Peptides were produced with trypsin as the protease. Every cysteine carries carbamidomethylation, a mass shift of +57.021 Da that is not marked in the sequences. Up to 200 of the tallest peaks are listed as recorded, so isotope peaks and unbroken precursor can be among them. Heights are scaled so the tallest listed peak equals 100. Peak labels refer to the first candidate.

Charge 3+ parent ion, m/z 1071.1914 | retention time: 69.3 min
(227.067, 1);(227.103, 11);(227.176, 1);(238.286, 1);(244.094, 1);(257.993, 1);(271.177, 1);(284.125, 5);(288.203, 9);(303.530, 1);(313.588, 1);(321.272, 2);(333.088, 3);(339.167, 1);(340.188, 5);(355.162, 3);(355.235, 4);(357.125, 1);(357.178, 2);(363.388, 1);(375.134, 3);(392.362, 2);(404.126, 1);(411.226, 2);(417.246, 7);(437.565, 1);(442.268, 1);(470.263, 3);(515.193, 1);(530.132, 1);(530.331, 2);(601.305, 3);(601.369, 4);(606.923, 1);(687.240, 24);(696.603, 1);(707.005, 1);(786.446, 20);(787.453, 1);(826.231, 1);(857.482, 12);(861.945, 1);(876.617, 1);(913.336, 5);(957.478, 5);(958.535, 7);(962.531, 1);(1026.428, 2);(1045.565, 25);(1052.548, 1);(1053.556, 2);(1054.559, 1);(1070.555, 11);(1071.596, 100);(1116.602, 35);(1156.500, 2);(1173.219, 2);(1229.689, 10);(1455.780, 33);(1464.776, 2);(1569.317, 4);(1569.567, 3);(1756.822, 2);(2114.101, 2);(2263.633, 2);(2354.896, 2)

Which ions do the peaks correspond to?
mz,ion
288.203,y2 +LR
417.246,y3 +E
530.331,y4 +I
601.369,y5 +A
786.446,y7 +GQ
857.482,y8 +A
958.535,y9 +T
1045.565,y10 +S
1116.602,y11 +A
1229.689,y12 +I
1455.780,y14 +PE
227.176,b2 +LL
355.235,b3 +Q
601.305,b5 +MD
957.478,b9
271.177,y2-NH3
1052.548,b10-H2O
227.103,PE internal
284.125,PDA internal
333.088,CGD internal
340.188,PEI internal
355.162,PDAA internal
357.178,PTTG internal
375.134,QMD internal
404.126,ACGD internal
411.226,PEIA internal
470.263,PTTGI internal
515.193,PDAAC internal
787.453,y7 isotope

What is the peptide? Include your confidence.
{"LLQMDPTTGIPDAACGDPEIASTAGQAIELR": "98%"}